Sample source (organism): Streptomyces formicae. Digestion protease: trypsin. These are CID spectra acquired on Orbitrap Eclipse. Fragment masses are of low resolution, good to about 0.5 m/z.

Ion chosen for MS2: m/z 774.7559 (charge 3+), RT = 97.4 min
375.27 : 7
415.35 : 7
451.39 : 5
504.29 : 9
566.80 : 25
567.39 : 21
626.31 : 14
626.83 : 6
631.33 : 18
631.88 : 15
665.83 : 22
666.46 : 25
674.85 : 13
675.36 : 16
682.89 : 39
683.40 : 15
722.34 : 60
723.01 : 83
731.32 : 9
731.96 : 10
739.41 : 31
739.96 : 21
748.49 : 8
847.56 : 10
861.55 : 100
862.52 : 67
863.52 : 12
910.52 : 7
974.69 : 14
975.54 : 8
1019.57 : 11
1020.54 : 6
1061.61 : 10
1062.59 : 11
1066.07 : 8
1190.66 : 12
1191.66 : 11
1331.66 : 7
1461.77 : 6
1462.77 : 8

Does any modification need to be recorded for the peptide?
Yes - a TMTpro tag on the N-terminus.

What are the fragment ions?
375.27 y_3
504.29 y_4
566.80 b_9(2+)
631.33 b_10(2+)
665.83 b_11-H2O(2+)
674.85 b_11(2+)
722.34 b_12-H2O(2+)
731.32 b_12(2+)
748.49 b_5
847.56 b_6
861.55 y_7
862.52 y_7 isotope
974.69 y_8 or b_16(2+)
1019.57 b_8
1020.54 b_8 isotope
1061.61 y_9
1190.66 y_10
1191.66 y_10 isotope
1461.77 b_12

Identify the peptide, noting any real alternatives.
[TMTpro]-EVGGTVGDIESLPFLETVR (confidence 99%)

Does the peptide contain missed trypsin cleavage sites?
Zero.

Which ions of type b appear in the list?
b5, b6, b8, b9, b10, b11 and b12.

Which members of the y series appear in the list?
y3, y4, y7, y9 and y10.

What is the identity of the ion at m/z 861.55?
m/z 861.55: y_7, the last 7 residues (PFLETVR), charge 1+.